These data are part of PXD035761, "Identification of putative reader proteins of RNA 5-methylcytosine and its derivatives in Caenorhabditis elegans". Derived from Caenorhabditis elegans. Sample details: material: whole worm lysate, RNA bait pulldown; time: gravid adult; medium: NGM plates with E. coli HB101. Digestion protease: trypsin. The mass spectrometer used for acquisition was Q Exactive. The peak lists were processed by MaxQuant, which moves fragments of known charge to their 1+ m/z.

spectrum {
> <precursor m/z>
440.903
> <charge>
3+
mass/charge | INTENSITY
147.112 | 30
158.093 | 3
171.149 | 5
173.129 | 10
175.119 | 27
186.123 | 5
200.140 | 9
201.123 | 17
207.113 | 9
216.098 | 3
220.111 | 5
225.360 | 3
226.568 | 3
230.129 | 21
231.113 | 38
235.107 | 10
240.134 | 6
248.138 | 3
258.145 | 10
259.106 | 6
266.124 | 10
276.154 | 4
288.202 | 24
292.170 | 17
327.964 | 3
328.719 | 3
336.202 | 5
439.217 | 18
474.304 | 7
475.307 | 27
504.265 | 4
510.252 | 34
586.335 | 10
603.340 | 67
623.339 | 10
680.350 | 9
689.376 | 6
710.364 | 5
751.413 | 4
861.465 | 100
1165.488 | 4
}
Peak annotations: y1 +K 147.112 | y2 +E 276.154 | y3 +Y 439.217 | y3^2 220.111 | y4 +A 510.252 | y5 +L 623.339 | y6 +S 710.364 | b3 +VVH 336.202 | y2-H2O 258.145 | b6-H2O 680.350 | a2 171.149
Proposed peptide: VVHQFSLAYEK (high, 99%)
PTMs: none | Elemental formula: C62H93N15O17 | Calculated mass: 1319.6874 Da | Share of listed intensity explained: 23% | Backbone bonds with an ion: 7 of 10 | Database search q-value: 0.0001 | Protein match: Mediator of RNA polymerase II transcription subunit 14 (rgr-1, Q03570) | Species: Caenorhabditis elegans | Measured neutral mass: 1319.687 Da | Residues the ladder does not order: V1-H3, Q4-F5